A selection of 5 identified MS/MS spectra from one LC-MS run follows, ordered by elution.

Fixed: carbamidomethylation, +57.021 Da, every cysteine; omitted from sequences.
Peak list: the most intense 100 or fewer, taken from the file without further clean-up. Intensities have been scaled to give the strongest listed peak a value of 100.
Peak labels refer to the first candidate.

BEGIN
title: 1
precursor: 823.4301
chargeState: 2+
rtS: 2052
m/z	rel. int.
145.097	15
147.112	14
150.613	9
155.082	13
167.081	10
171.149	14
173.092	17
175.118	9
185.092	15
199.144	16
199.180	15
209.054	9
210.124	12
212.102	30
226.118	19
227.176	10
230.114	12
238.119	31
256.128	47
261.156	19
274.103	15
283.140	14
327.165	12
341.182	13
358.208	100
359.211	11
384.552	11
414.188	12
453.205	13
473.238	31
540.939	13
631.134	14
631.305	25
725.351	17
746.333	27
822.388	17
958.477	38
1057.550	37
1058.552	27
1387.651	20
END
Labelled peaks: 147.112 [y1 +K], 261.156 [y2 +N], 358.208 [y3 +P], 473.238 [y4 +D], 631.305 [y6 +AS], 746.333 [y7 +D], 958.477 [y9 +VI], 1057.550 [y10 +V], 173.092 [b2 +AT], 341.182 [y3-NH3], 155.082 [b2-H2O], 256.128 [b3-H2O], 327.165 [b4-H2O], 145.097 [a2], 171.149 [int(VV-CO)], 199.144 [int(VV)], 212.102 [int(PN)], 230.114 [int(TAG)], 274.103 [int(DAS)], 359.211 [y3 isotope], 1058.552 [y10 isotope]
ID: ATTAGSVVVIDASDPNK isolated at M+1
Confidence in the match: 99%
Chemical formula: C69H117N19O27
Calculated monoisotopic mass: 1643.8366 Da
Cleavages seen: 9 of 16

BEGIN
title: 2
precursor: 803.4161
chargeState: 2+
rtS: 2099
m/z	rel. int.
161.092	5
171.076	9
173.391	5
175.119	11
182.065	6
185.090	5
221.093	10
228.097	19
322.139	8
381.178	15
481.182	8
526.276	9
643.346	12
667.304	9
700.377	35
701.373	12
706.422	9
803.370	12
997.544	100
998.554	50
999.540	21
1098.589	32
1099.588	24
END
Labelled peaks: 175.119 [y1 +R], 643.346 [y7], 700.377 [y8 +G], 997.544 [y11 +PSI], 1098.589 [y12 +T], 171.076 [b2-H2O], 228.097 [b3-H2O], 161.092 [a2], 185.090 [int(PS)], 221.093 [int(GY)], 322.139 [int(TGY)], 998.554 [y11 isotope], 1099.588 [y12 isotope]
ID: STGYVTPSIGGGSPAVR
Confidence in the match: 90%
Chemical formula: C69H112N20O24
Calculated monoisotopic mass: 1604.8158 Da
Cleavages seen: 5 of 16

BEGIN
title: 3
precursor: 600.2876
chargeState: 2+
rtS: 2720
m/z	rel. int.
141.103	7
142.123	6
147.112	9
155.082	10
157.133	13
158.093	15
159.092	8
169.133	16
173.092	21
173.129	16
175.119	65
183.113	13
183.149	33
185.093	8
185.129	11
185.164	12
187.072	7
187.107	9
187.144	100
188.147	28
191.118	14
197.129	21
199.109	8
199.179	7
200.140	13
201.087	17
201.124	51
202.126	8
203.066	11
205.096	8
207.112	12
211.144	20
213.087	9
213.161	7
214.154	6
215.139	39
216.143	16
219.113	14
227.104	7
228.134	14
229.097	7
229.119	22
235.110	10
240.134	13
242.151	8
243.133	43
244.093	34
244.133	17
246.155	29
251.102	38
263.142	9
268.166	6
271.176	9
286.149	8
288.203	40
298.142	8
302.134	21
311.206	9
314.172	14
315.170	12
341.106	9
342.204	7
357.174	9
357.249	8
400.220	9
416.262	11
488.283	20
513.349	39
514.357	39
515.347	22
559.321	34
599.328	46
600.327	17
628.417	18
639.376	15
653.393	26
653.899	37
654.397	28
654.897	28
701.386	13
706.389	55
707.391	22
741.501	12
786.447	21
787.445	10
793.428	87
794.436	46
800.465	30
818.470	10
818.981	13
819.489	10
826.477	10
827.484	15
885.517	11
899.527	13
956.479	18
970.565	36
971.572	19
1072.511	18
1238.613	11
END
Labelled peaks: 175.119 [y1 +R], 288.203 [y2 +L], 488.283 [y4 +AE], 559.321 [y5 +A], 706.389 [y6 +F], 793.428 [y7 +S], 956.479 [y8 +Y], 244.093 [b3 +GAD], 158.093 [y1-NH3], 271.176 [y2-NH3], 400.220 [y3-NH3], 314.172 [int(AEL)], 707.391 [y6 isotope], 794.436 [y7 isotope]
ID: GADYSFAAELR
Confidence in the match: 99%
Chemical formula: C53H78N14O18
Calculated monoisotopic mass: 1198.5619 Da
Cleavages seen: 7 of 10

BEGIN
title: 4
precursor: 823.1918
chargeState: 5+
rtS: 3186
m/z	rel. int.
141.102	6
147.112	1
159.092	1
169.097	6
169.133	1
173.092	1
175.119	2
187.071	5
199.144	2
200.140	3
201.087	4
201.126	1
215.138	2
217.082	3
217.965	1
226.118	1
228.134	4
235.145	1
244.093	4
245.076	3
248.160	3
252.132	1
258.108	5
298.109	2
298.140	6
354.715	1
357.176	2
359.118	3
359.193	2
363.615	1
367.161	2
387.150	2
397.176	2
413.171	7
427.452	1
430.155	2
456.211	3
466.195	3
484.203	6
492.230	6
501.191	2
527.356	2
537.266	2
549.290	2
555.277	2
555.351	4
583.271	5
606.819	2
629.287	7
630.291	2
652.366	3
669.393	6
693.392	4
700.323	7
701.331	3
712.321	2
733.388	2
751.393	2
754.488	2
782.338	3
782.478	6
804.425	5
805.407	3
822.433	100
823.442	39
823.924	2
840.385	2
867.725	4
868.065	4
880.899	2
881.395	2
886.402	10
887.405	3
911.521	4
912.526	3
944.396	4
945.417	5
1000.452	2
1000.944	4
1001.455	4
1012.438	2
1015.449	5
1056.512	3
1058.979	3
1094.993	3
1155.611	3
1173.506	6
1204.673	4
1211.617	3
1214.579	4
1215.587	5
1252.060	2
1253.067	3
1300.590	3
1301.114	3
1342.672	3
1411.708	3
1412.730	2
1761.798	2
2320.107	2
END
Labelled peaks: 147.112 [y1 +K], 248.160 [y2 +T], 492.230 [y4 +DE], 629.287 [y5 +H], 700.323 [y6 +A], 886.402 [y7 +W], 1056.512 [y9 +GI], 1214.579 [y11 +GT], 1342.672 [y12 +K], 880.899 [y16^2], 945.417 [y17^2 +E], 1058.979 [y19^2 +VQ], 1252.060 [y23^2], 1300.590 [y24^2 +P], 555.351 [b5], 669.393 [b6 +N], 782.478 [b7 +I], 911.521 [b8 +E], 1211.617 [b12], 1411.708 [b14 +AE], 804.425 [b16^2 +VP], 359.193 [y3-H2O], 1000.452 [y18-H2O^2], 1000.944 [y18-NH3^2], 652.366 [b6-NH3], 1253.067 [b25-NH3^2], 527.356 [a5], 244.093 [int(EGG)], 258.108 [int(EGA)], 298.140 [int(PAE)], 357.176 [int(NIE)], 387.150 [int(EGAE)], 430.155 [int(QEGD)], 484.203 [int(PAEDA)], 583.271 [int(PAEDAV)], 159.092 [imm. W], 630.291 [y5 isotope], 701.331 [y6 isotope], 881.395 [y16^2 isotope], 887.405 [y7 isotope], 912.526 [b8 isotope], 1001.455 [y18-NH3^2 isotope], 1215.587 [y11 isotope]
ID: KLEALNIEGGEGAEVPAEDAVQEGDMDKGTGIWAHDETK isolated at M+2
Confidence in the match: 99%
Chemical formula: C174H273N47O66S
Calculated monoisotopic mass: 4108.9171 Da
Cleavages seen: 20 of 38

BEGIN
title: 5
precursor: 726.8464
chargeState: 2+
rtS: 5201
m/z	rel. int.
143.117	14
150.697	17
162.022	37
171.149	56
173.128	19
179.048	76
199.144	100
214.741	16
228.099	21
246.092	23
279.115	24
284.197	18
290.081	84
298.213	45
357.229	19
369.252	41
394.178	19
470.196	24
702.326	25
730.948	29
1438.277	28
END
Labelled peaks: 179.048 [y1 +C], 199.144 [b2 +VV], 298.213 [b3 +V], 369.252 [b4 +A], 290.081 [y2-H2O], 171.149 [a2], 246.092 [int(MN)], 279.115 [int(FM)], 284.197 [int(VAI)]
ID: VVVAIGDFMNVEC
Confidence in the match: 90%
Chemical formula: C63H101N15O20S2
Calculated monoisotopic mass: 1451.6789 Da
Cleavages seen: 4 of 12

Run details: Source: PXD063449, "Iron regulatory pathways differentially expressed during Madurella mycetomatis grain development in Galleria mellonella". This one is from Madurella mycetomatis. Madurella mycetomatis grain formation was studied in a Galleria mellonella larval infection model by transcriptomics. Conditions of this sample: strain: MM55; material: mycelia; treatment: iron limitation; time: 7 days; medium: iron-deplete yeast nitrogen base with glucose and glutamine, pH 6.5; extract: SDS lysate, FASP tryptic digest. Digestion was done with trypsin. MS instrument: Q Exactive | fragmentation: HCD.